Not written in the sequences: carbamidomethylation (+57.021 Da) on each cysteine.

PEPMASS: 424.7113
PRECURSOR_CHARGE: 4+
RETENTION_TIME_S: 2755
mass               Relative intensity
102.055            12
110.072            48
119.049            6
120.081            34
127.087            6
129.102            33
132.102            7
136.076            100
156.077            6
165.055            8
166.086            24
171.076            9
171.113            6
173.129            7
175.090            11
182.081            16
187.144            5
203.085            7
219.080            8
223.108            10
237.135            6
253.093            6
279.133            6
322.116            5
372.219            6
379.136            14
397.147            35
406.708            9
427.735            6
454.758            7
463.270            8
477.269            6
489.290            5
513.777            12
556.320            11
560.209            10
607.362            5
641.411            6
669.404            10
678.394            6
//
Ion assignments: imm. E = 102.06, imm. H = 110.07, imm. F = 120.08, imm. Y = 136.08, y1 = 166.09, internal VH = 237.14, b2 = 253.09, b3-H2O = 322.12, b4-H2O = 379.14, b4 = 397.15, y7^2 = 454.76, b5 = 560.21
Proposed sequence: HDSGYEVHHQKLVF
Probability correct: 90%
PTMs: none
Formula: C77H110N22O22
Monoisotopic mass: 1694.8165 Da
Error: -0.2 ppm
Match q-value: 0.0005
From protein: Amyloid-beta precursor protein (APP, P05067)
Position in protein: 677-690
Taxon: Homo sapiens
Order taken from the database: H1-D2, S3-G4, E6-V7, H8-V13

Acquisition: The sample analysed here came from Homo sapiens. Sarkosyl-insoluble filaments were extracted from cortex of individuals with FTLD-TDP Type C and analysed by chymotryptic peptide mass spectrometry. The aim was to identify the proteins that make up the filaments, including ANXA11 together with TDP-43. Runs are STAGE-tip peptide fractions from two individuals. Protease used: chymotrypsin. Acquisition: HCD on Q Exactive Plus.